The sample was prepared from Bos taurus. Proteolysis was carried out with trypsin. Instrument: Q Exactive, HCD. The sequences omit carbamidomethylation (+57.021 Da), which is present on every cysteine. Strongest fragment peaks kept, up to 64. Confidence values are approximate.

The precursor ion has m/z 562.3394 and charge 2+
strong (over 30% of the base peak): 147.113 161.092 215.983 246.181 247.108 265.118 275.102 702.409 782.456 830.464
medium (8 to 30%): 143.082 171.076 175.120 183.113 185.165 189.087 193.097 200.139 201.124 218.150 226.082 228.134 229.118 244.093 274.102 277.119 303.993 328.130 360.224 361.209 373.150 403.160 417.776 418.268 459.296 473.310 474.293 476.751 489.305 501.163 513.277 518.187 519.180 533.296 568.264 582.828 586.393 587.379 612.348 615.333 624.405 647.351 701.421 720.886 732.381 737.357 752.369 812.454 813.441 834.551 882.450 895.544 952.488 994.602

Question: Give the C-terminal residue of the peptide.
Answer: The residue is lysine (K).

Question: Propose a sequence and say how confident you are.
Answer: {"TSTPLAPLPVK": 0.98}

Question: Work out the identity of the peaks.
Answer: 147.113 (y1); 246.181 (y2); 624.405 (y6); 834.551 (y8); 417.776 (y8^2+); 189.087 (b2); 459.296 (y9-H2O^2+); 171.076 (b2-H2O); 161.092 (a2)

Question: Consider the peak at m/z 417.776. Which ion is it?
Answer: The m/z 417.776 peak is y8^2+, meaning the last 8 residues (PLAPLPVK), charge 2+.

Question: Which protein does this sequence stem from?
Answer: [F-actin]-monooxygenase MICAL3 (MICAL3, G3MWR8), residues 1265 to 1275.

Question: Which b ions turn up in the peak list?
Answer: b2.